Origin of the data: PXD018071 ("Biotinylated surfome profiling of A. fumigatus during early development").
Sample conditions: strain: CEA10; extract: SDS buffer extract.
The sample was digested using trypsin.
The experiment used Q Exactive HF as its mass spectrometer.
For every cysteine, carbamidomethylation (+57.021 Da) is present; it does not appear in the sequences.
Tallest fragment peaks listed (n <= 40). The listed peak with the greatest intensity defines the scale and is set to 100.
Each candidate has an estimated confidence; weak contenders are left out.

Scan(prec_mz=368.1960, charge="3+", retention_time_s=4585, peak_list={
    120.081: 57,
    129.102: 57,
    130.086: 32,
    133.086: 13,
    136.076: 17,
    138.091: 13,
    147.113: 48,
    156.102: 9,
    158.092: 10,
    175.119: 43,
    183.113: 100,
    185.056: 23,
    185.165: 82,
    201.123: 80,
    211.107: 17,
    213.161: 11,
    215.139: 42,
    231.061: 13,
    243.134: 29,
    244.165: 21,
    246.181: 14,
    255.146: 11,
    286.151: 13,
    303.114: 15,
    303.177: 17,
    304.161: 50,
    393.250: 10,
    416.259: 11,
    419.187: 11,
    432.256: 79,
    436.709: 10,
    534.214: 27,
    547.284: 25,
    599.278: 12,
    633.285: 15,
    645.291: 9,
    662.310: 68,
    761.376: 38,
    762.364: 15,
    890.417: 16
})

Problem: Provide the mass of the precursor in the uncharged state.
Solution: Applying (m/z − 1.00728) × 3 yields 1101.566 Da.

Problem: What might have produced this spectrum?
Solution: VIEVDDERK (prob. 0.99)

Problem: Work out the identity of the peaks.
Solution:
* 129.102 = y1-H2O+
* 130.086 = y1-NH3+
* 147.113 = y1+
* 185.165 = a2+
* 213.161 = b2+
* 432.256 = y3+
* 436.709 = y7-H2O++
* 547.284 = y4+
* 645.291 = y5-NH3+
* 662.310 = y5+
* 761.376 = y6+
* 890.417 = y7+

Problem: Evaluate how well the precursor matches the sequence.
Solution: Calculation gives m/z 368.1961, hence an error of -0.4 ppm.

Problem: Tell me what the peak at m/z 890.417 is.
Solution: What appears at m/z 890.417 is y7+, namely the last 7 residues (EVDDERK), charge 1+.

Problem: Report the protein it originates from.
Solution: 40S ribosomal protein S6 (KXV57_006734, A0A229WNM5), residues 15 to 23.